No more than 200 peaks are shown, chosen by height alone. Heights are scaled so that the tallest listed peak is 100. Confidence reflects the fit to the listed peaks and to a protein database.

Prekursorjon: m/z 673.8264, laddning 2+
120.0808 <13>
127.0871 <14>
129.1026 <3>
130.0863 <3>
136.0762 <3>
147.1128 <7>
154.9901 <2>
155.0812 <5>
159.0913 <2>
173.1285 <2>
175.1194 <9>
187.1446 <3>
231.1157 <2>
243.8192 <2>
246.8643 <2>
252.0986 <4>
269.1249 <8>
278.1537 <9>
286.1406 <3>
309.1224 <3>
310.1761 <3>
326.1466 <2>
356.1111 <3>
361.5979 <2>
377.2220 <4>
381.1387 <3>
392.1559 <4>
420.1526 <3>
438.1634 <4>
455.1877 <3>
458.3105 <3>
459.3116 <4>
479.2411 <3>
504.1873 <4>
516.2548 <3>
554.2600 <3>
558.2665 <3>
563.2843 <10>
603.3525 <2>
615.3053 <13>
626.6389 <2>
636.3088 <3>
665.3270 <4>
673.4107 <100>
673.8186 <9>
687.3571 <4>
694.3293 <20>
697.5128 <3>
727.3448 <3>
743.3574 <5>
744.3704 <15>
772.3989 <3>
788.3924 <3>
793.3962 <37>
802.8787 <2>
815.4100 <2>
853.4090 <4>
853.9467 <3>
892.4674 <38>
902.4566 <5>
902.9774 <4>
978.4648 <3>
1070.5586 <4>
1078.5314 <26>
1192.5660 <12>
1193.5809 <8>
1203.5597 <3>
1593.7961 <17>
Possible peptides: {"GPNGEVVMGEVMK": 0.99}
Modifications: none
Monoisotopic mass: 1345.6370 Da
Bonds covered: 10 of 12
Measured neutral mass: 1345.638 Da
Fragment assignments: 127.09 a2, 129.10 y1-H2O, 130.09 y1-NH3, 147.11 y1, 155.08 b2, 231.12 internal VM, 252.10 b3-NH3, 269.12 b3, 278.15 y2, 286.14 internal GEV, 309.12 b4-NH3, 326.15 b4, 377.22 y3, 438.16 b5-NH3, 455.19 b5, 554.26 b6, 563.28 y5, 636.31 b7-NH3, 694.33 y6, 793.40 y7, 892.47 y8, 1078.53 y10, 1192.57 y11

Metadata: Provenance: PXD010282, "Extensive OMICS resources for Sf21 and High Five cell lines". The study covers Spodoptera frugiperda and Trichoplusia ni. Digestion: trypsin. These are deconvoluted peaks, so an ion of higher charge, the precursor included, can appear at its 1+ m/z.